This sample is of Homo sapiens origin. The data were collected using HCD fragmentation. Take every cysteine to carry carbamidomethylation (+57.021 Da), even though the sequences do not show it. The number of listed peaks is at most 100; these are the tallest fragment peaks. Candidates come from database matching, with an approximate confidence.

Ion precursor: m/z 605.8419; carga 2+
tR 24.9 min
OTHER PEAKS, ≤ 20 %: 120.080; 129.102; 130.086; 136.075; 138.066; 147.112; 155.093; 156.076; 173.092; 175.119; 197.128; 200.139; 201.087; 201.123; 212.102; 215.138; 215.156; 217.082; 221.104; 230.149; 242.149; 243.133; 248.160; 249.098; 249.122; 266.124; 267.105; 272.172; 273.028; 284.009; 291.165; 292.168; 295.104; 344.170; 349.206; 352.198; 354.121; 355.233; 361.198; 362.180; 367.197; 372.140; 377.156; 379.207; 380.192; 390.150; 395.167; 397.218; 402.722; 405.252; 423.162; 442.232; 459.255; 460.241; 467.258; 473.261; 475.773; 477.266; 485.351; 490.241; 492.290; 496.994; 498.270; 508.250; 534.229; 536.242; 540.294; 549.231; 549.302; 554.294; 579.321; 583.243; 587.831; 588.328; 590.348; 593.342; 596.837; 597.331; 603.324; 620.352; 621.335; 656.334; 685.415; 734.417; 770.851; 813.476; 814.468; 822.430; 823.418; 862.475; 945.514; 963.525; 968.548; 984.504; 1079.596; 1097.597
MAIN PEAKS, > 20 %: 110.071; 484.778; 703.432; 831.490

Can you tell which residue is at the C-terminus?
K = lysine.

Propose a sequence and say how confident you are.
LEHQLLQTTK
Confidence: 0.99

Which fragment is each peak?
m/z 147.112: y1
m/z 248.160: y2
m/z 349.206: y3
m/z 477.266: y4
m/z 590.348: y5
m/z 703.432: y6
m/z 831.490: y7
m/z 968.548: y8
m/z 484.778: y8^2
m/z 1097.597: y9
m/z 549.302: y9^2
m/z 243.133: b2
m/z 380.192: b3
m/z 508.250: b4
m/z 621.335: b5
m/z 734.417: b6
m/z 862.475: b7
m/z 963.525: b8
m/z 129.102: y1-18
m/z 130.086: y1-17
m/z 230.149: y2-18
m/z 459.255: y4-18
m/z 460.241: y4-17
m/z 685.415: y6-18
m/z 813.476: y7-18
m/z 814.468: y7-17
m/z 475.773: y8-18^2
m/z 540.294: y9-18^2
m/z 362.180: b3-18
m/z 490.241: b4-18
m/z 603.324: b5-18
m/z 945.514: b8-18
m/z 473.261: b8-18^2
m/z 215.138: a2
m/z 352.198: a3
m/z 593.342: a5
m/z 596.837: precursor-18^2
m/z 597.331: precursor-17^2
m/z 242.149: internal QL
m/z 249.098: internal EH-18
m/z 266.124: internal HQ
m/z 267.105: internal EH
m/z 355.233: internal QLL
m/z 377.156: internal EHQ-18
m/z 379.207: internal HQL
m/z 395.167: internal EHQ
m/z 492.290: internal HQLL
m/z 110.071: Imm-H